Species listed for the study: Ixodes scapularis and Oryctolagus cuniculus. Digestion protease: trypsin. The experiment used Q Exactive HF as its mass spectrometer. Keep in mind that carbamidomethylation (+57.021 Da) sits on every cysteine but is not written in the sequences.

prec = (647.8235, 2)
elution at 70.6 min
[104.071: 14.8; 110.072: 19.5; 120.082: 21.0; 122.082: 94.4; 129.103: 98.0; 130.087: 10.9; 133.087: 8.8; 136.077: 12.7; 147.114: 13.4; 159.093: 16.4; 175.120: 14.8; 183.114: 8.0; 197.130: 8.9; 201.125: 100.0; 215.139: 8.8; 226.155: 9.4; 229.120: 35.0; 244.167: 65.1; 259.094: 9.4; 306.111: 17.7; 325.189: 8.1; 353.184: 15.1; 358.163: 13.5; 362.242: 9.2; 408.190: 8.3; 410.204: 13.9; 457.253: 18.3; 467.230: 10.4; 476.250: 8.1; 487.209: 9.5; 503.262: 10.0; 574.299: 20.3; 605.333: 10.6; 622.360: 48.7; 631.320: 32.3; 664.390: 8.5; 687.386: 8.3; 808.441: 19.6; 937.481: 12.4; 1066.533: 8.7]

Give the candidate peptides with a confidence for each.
{"DLEEWPYSKK": "very high, 99%"}

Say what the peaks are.
- a2, 201.125
- y1-18, 129.103
- y5, 622.360
- b2, 229.120
- y6, 808.441
- imm(W), 159.093
- b3, 358.163
- y1, 147.114
- imm(Y), 136.077
- y7, 937.481
- y1-17, 130.087
- y5-17, 605.333
- b4, 487.209
- y3, 362.242
- y8, 1066.533
- internal PYSK, 476.250